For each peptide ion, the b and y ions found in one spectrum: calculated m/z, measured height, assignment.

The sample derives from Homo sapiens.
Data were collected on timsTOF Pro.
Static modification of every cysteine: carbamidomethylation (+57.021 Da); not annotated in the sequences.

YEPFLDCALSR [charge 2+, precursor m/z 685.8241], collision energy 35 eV
262.151 79 y2
293.113 75 b2
375.235 96 y3
446.272 100 y4
606.303 72 y5
721.330 96 y6
834.414 69 y7
981.482 83 y8
1078.535 87 y9

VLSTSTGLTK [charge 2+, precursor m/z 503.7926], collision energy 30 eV
213.160 17 b2
248.160 39 y2
361.245 13 y3
418.266 18 y4
519.314 50 y5
606.346 39 y6
707.393 35 y7
794.425 100 y8
907.509 11 y9

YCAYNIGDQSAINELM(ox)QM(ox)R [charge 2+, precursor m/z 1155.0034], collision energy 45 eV
395.138 62 b3
450.213 61 y3
558.202 32 b4
597.248 87 y4
672.245 44 b5
710.332 100 y5
785.329 58 b6
839.375 38 y6
842.350 44 b7
953.418 49 y7
1137.539 32 y9
1224.571 38 y10
1467.657 27 y12

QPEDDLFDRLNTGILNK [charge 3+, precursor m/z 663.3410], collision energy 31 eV
374.240 36 y3
514.814 45 y9++
544.345 45 y5
645.393 49 y6
645.862 100 y11++
702.404 57 y12++
759.917 34 y13++
817.431 64 y14++
864.434 36 b15++
872.520 22 y8
921.455 10 b16++

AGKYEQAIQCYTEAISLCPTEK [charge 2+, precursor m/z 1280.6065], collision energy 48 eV
474.256 31 y4
634.286 100 y5
748.362 58 b7
834.403 42 y7
861.446 33 b8
989.505 67 b9
1018.524 74 y9
1312.599 85 b11
1413.647 34 b12

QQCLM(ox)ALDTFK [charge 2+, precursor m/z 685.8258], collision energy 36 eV
257.124 31 b2
294.181 65 y2
395.229 82 y3
510.256 53 y4
623.340 100 y5
694.377 72 y6
748.312 60 b6
841.412 90 y7
954.496 29 y8
1114.527 72 y9

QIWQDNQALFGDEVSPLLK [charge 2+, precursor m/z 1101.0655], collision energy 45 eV
242.150 24 b2
260.197 35 y2
428.229 11 b3
470.334 100 y4
556.288 15 b4
557.366 73 y5
656.434 38 y6
671.315 32 b5
785.358 13 b6
785.477 40 y7
900.504 24 y8
913.416 45 b7
957.525 30 y9
984.453 6 b8
1097.537 7 b9
1104.594 6 y10
1217.678 12 y11
1244.606 25 b10
1288.715 20 y12
1416.773 12 y13
1644.765 11 b14

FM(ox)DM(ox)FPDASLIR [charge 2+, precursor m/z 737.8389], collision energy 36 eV
288.203 19 y2
295.111 18 b2
401.287 23 y3
410.138 30 b3
488.319 32 y4
557.173 20 b4
559.356 28 y5
674.383 13 y6
704.242 16 b5
771.436 100 y7
916.322 13 b7
918.504 14 y8
987.359 16 b8
1065.540 16 y9
1074.391 8 b9
1180.567 16 y10